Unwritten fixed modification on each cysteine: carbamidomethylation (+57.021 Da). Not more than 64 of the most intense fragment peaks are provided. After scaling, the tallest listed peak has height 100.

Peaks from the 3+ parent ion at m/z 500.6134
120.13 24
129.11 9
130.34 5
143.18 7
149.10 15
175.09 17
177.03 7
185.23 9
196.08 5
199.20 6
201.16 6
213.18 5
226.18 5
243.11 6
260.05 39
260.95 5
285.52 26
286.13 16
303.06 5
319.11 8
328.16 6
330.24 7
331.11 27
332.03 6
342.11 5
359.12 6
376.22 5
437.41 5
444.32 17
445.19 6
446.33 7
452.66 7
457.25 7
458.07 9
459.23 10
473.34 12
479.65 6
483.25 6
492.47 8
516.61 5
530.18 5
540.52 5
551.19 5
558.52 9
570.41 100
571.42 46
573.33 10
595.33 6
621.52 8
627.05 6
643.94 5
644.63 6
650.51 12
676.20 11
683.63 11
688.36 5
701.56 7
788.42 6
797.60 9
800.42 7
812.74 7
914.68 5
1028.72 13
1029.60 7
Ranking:
1. MQVIDTEIPAVKR (confidence 99%)
Chemical formula: C65H114N18O20S | Calculated monoisotopic mass: 1498.8177 Da | Precursor mass error: +0.4 ppm | Matched intensity: 41% | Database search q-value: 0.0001 | Order taken from the database: M1-Q2, D5-T6, A10-K12
Marked peaks:
120.13 24 unassigned
129.11 9 unassigned
130.34 5 unassigned
143.18 7 unassigned
149.10 15 unassigned
175.09 17 y1
177.03 7 unassigned
185.23 9 unassigned
196.08 5 unassigned
199.20 6 unassigned
201.16 6 unassigned
213.18 5 unassigned
226.18 5 unassigned
243.11 6 b2-NH3
260.05 39 b2
260.95 5 unassigned
285.52 26 unassigned
286.13 16 y2-NH3 or y5^2
303.06 5 unassigned
319.11 8 unassigned
328.16 6 unassigned
330.24 7 unassigned
331.11 27 a3
332.03 6 unassigned
342.11 5 unassigned
359.12 6 b3
376.22 5 unassigned
437.41 5 unassigned
444.32 17 a4
445.19 6 unassigned
446.33 7 unassigned
452.66 7 unassigned
457.25 7 unassigned
458.07 9 unassigned
459.23 10 unassigned
473.34 12 y4
479.65 6 unassigned
483.25 6 unassigned
492.47 8 unassigned
516.61 5 unassigned
530.18 5 unassigned
540.52 5 unassigned
551.19 5 unassigned
558.52 9 unassigned
570.41 100 y5
571.42 46 unassigned
573.33 10 unassigned
595.33 6 unassigned
621.52 8 unassigned
627.05 6 unassigned
643.94 5 unassigned
644.63 6 unassigned
650.51 12 unassigned
676.20 11 y12-H2O^2
683.63 11 y6
688.36 5 b6
701.56 7 unassigned
788.42 6 unassigned
797.60 9 unassigned
800.42 7 unassigned
812.74 7 unassigned
914.68 5 unassigned
1028.72 13 y9
1029.60 7 y9+i

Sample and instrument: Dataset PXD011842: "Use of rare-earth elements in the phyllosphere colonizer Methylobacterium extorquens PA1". The specimen is from Methylorubrum extorquens PA1. Sample conditions: strain: PA1; material: bacterial cells. Enzyme used for proteolysis: trypsin. Precursors were fragmented using HCD; instrument: Orbitrap Fusion. MS2 resolution: low (0.5 m/z tolerance).